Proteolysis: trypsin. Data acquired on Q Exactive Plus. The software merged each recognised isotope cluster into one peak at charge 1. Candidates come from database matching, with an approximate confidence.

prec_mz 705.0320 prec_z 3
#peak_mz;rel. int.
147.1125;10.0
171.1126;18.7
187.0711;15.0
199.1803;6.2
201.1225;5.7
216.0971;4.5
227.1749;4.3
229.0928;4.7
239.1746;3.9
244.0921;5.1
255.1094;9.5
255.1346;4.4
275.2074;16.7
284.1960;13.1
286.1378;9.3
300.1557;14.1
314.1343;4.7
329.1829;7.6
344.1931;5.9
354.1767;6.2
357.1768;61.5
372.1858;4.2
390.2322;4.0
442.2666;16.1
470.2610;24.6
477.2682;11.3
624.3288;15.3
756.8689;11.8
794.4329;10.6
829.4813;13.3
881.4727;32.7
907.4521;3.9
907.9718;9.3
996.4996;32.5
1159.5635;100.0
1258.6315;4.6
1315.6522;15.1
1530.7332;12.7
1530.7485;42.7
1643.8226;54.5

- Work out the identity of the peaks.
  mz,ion
147.1125,y1+
171.1126,internal IG
187.0711,b2+
199.1803,internal II-CO
216.0971,internal GGT
227.1749,internal II
275.2074,y2+
284.1960,internal IGI
286.1378,internal DIG
300.1557,b3+
329.1829,a4+
357.1768,b4+
390.2322,y3+
442.2666,a5+
470.2610,b5+
477.2682,y4+
624.3288,y5+
756.8689,y15-H2O++
794.4329,y7+
881.4727,y8+
996.4996,y9+
1159.5635,y10+
1258.6315,y11+
1315.6522,y12+
1530.7485,y15+
1643.8226,y16+

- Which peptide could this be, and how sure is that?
  ADIGIIGGTGVYDSGLFSDKK
P(correct): 99%